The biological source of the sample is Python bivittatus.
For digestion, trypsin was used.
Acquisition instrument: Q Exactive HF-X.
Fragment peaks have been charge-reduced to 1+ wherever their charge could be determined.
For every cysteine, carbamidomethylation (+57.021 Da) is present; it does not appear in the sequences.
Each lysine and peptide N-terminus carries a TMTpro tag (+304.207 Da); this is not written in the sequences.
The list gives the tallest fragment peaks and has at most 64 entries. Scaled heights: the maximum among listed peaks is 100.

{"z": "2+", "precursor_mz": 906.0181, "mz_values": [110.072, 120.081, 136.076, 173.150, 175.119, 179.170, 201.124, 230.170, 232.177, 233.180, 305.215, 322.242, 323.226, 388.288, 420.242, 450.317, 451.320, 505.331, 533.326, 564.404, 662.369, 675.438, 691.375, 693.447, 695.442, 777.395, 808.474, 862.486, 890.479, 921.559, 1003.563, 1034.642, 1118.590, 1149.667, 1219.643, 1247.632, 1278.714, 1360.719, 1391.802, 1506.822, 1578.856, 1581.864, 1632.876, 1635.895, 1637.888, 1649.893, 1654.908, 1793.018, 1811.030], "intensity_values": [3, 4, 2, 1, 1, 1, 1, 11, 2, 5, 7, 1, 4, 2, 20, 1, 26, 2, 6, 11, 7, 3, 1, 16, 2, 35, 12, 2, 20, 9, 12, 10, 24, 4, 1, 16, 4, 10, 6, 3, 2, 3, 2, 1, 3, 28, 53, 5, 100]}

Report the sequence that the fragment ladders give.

The neutral mass of the precursor (m/z 906.0181, 2+) is 1810.022 Da.

y ladder (C-terminus first), start = water + proton (19.018):
y1 451.320: +432.302 = K(+304.21)
y2 564.404: +113.084 = L/I
y3 693.447: +129.043 = E
y4 808.474: +115.027 = D
y5 921.559: +113.085 = L/I
y6 1034.642: +113.083 = L/I
y7 1149.667: +115.025 = D
y8 1278.714: +129.047 = E
y9 1391.802: +113.088 = L/I
Taking the last y ion from MH+ leaves 419.23 = D with the terminal +304.21

With a proton (1.007) as the starting point, the b ladder from the N-terminus reads:
b1 420.242: +419.235 = D with the terminal +304.21
b2 533.326: +113.084 = L/I
b3 662.369: +129.043 = E
b4 777.395: +115.026 = D
b5 890.479: +113.084 = L/I
b6 1003.563: +113.084 = L/I
b7 1118.590: +115.027 = D
b8 1247.632: +129.042 = E
b9 1360.719: +113.087 = L/I
From the final b ion to the full peptide (MH+, water subtracted): 432.30 = K(+304.21)

The matching sequence is DIEDIIDELK, which has a calculated mass of 1810.022 Da. The masses do not tell L from I, so that choice is not read from the ladders.

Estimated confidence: confident
Fragment assignments: [(1811.030, "precursor+"), (777.395, "b4+"), (451.320, "y1+"), (1118.590, "b7+"), (420.242, "b1+"), (890.479, "b5+"), (693.447, "y3+"), (1247.632, "b8+"), (808.474, "y4+"), (1003.563, "b6+"), (564.404, "y2+"), (1034.642, "y6+"), (1360.719, "b9+"), (921.559, "y5+"), (305.215, "tag ion"), (662.369, "b3+"), (533.326, "b2+"), (1391.802, "y9+"), (1278.714, "y8+"), (1149.667, "y7+"), (675.438, "y3-H2O+"), (862.486, "a5+"), (505.331, "a2+"), (1219.643, "a8+")]